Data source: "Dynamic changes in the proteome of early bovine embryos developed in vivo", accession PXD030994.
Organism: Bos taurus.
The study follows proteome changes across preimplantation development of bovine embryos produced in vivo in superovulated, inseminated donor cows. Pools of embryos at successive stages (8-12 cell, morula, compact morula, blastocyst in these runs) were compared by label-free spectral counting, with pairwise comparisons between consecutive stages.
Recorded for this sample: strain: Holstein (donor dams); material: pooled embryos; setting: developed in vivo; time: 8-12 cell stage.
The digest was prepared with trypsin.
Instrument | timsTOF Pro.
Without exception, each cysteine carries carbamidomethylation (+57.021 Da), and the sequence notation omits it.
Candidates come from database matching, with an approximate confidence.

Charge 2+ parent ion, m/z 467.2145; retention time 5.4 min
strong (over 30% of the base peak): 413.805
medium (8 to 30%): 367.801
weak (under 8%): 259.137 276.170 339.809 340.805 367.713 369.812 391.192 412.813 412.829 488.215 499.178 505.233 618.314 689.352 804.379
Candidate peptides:
- EDALNDTR (0.99)
Mods: none; Precursor mass error: -5.9 ppm; Explained intensity: 15%; Cleavages seen: 5 of 7; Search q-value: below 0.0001; Protein match: Clusterin (CLU, P17697); Residues: 76-83; Species: Bos taurus; Observed mass: 932.414 Da; Order not fixed by the main ion series: D6-R8
Ion assignments: y2-NH3 = 259.137 | y3 = 391.192 | y4 = 505.233 | y5 = 618.314 | y6 = 689.352 | y7 = 804.379